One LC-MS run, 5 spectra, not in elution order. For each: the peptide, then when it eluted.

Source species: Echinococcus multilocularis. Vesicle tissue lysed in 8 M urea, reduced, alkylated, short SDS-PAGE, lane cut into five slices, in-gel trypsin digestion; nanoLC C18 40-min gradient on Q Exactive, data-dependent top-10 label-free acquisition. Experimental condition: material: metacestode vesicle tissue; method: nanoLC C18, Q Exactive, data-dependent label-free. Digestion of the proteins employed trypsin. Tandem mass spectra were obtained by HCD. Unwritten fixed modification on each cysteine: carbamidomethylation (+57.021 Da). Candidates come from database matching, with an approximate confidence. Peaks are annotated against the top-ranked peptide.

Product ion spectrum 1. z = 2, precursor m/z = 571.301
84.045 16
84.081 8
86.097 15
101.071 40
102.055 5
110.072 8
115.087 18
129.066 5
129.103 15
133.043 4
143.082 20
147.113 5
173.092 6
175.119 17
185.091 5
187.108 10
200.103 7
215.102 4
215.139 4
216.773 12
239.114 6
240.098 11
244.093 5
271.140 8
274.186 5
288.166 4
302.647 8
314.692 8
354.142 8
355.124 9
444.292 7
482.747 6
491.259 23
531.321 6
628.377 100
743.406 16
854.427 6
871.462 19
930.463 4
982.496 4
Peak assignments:
mz,ion
628.38,y6
101.07,imm Q
491.26,y9-H2O++
143.08,b2
871.46,y8
115.09,a2
175.12,y1
84.05,imm Q-NH3
743.41,y7
86.10,imm L/I
271.14,b3
314.69,y6++
200.10,int(AQ)
444.29,y4
531.32,y5
854.43,y8-NH3
185.09,int(PS)
274.19,y2
244.09,int(QD)
982.50,y9-NH3
Ranking: {"AAQQDPSGLVR": "99%"}
RT (min): 19.0

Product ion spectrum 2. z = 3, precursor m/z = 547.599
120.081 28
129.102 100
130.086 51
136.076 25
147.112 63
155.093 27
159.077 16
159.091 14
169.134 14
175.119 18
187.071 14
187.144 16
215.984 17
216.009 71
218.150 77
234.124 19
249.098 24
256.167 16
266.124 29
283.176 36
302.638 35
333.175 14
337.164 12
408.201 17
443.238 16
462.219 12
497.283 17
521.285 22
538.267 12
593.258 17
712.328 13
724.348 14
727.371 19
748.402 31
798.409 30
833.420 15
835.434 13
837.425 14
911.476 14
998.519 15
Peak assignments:
mz,ion
129.10,y1-H2O
218.15,y2
147.11,y1
130.09,y1-NH3
748.40,b7
266.12,b2
136.08,imm Y
249.10,b2-NH3
521.29,b5
408.20,b4
593.26,y5
159.08,int(DA-CO)
256.17,int(AAL)
443.24,b8++
187.07,int(DA)
333.18,y3
712.33,b12++
462.22,y4
337.16,b3
Ranking: {"HQAALLNHYMEDAK": "99%"}
RT (min): 23.4

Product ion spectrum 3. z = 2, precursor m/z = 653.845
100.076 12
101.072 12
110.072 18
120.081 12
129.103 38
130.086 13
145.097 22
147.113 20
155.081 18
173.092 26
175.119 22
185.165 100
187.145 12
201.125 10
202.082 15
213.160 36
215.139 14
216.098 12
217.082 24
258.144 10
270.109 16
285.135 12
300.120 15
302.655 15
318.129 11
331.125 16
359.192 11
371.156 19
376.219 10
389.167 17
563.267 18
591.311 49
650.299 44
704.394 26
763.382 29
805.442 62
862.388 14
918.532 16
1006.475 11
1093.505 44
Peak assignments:
mz,ion
805.44,y7
591.31,y5
129.10,y1-H2O
704.39,y6
173.09,b2
145.10,a2
147.11,y1
371.16,b4-H2O
155.08,b2-H2O
389.17,b4
918.53,y8
270.11,b3-H2O
300.12,int(TDT-H2O)
130.09,y1-NH3
101.07,imm Q
359.19,y3-NH3
318.13,int(TDT)
376.22,y3
Ranking: {"ATDTLTISQQTK": "99%"}
RT (min): 20.3

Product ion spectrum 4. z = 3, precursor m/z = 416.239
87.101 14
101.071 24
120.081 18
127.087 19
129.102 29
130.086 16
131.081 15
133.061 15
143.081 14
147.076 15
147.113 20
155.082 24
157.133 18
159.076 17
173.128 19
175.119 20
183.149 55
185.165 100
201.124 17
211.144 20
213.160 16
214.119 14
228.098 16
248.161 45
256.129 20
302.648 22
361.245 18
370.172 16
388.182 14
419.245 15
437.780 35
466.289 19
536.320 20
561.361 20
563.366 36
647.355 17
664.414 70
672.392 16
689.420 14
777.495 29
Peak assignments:
mz,ion
248.16,y2
129.10,y1-H2O
101.07,imm Q
561.36,y5
147.11,y1
361.25,y3
130.09,y1-NH3
228.10,b3-H2O
370.17,b5-H2O
672.39,y6-NH3
147.08,a2
689.42,y6
388.18,b5
214.12,int(AAA)
Ranking: {"SSAAAAVQSLITK": "99%"}
RT (min): 32.2

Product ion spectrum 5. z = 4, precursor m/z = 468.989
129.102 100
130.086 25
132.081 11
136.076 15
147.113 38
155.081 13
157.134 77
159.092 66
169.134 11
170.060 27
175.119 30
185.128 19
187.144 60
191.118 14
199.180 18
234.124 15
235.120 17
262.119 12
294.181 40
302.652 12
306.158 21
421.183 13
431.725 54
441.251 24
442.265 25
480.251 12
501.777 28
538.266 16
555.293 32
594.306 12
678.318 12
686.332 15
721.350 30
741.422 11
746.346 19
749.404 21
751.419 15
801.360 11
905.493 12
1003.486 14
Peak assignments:
mz,ion
129.10,y1-H2O
157.13,a2
431.73,b8++
294.18,y2
147.11,y1
555.29,y4
130.09,y1-NH3
442.27,b4
441.25,y3
185.13,b2
538.27,y4-NH3
686.33,y5
421.18,int(PHEG)
594.31,b11++
480.25,b9++
801.36,y6
Ranking: {"ALKEPHEGPLDMNFFK": "99%"}
RT (min): 33.3